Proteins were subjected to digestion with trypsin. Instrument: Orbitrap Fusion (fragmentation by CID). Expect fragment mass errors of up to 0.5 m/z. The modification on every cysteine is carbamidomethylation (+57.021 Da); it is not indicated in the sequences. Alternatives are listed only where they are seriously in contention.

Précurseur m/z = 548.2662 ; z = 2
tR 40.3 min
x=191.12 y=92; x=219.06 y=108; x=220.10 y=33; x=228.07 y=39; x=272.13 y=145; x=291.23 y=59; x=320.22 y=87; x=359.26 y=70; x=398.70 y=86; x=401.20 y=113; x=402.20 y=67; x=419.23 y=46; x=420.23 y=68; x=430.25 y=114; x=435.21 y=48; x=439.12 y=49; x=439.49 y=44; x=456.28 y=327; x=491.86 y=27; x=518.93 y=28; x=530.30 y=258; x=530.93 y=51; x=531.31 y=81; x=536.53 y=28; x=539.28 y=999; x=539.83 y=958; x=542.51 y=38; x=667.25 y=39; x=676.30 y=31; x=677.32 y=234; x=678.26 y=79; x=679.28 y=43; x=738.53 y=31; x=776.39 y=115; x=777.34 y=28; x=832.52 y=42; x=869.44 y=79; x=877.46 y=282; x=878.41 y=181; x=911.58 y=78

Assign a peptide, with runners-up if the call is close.
AFTVEGAEGSK - secure

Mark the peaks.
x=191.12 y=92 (a2+); x=219.06 y=108 (b2+); x=220.10 y=33 (unknown); x=228.07 y=39 (unknown); x=272.13 y=145 (unknown); x=291.23 y=59 (y3+); x=320.22 y=87 (b3+); x=359.26 y=70 (unknown); x=398.70 y=86 (unknown); x=401.20 y=113 (b4-H2O+); x=402.20 y=67 (unknown); x=419.23 y=46 (b4+); x=420.23 y=68 (y4+); x=430.25 y=114 (y9-H2O++); x=435.21 y=48 (unknown); x=439.12 y=49 (unknown); x=439.49 y=44 (unknown); x=456.28 y=327 (unknown); x=491.86 y=27 (unknown); x=518.93 y=28 (unknown); x=530.30 y=258 (b5-H2O+ or y6-H2O+); x=530.93 y=51 (unknown); x=531.31 y=81 (unknown); x=536.53 y=28 (unknown); x=539.28 y=999 (parent-H2O++); x=539.83 y=958 (unknown); x=542.51 y=38 (unknown); x=667.25 y=39 (unknown); x=676.30 y=31 (b7+); x=677.32 y=234 (y7+); x=678.26 y=79 (y7+ M+1); x=679.28 y=43 (unknown); x=738.53 y=31 (unknown); x=776.39 y=115 (y8+); x=777.34 y=28 (y8+ M+1); x=832.52 y=42 (unknown); x=869.44 y=79 (unknown); x=877.46 y=282 (y9+); x=878.41 y=181 (y9+ M+1); x=911.58 y=78 (unknown)

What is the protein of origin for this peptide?
Thioredoxin domain-containing protein (AB1Y20_004768, A0AB34J036), residues 306 to 316.